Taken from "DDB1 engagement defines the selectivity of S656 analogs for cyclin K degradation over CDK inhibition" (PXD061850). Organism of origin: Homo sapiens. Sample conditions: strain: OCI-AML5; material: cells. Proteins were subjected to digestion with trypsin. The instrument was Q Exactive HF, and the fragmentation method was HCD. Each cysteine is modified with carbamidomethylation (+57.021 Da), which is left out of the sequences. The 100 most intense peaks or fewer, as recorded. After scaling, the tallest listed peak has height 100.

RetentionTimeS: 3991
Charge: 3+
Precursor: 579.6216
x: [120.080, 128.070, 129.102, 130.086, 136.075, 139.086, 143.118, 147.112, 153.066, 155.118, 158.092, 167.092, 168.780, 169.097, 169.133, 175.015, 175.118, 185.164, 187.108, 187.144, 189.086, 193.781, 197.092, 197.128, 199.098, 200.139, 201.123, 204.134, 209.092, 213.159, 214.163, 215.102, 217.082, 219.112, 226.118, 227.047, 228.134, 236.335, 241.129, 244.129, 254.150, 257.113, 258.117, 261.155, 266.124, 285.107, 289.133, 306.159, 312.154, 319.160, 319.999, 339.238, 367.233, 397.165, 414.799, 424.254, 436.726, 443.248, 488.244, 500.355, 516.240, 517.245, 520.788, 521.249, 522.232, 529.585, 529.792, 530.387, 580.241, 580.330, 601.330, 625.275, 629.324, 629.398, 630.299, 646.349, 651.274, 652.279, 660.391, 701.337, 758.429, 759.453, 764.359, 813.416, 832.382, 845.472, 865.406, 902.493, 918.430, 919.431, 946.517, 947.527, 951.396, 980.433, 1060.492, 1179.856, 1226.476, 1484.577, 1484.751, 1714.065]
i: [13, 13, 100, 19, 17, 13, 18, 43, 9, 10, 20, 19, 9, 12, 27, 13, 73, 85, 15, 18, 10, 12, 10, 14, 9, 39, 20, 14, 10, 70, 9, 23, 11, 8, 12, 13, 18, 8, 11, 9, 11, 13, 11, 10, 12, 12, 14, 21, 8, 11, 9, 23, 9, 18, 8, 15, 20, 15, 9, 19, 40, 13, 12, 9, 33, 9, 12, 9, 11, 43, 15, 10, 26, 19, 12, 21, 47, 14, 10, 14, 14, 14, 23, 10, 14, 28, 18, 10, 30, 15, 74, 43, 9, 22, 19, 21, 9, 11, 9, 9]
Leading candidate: TREELKDTLESEMR, very strong
Mods: none; Calculated monoisotopic mass: 1735.8411 Da; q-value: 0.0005; From protein: DnaJ homolog subfamily C member 13 (DNAJC13, O75165); Species: Homo sapiens; Stretches of unproven order: T1-E4, S11-E12
Assigned peaks: y1-NH3 (158.092); y1 (175.118); b2-NH3 (241.129); y2-NH3 (289.133); y2 (306.159); b7++ (436.726); a4 (488.244); b4 (516.240); b4 iso1 (517.245); y4 (522.232); a5 (601.330); b5 (629.324); y5 (651.274); y5 iso1 (652.279); y6 (764.359); y7 (865.406); y8 (980.433)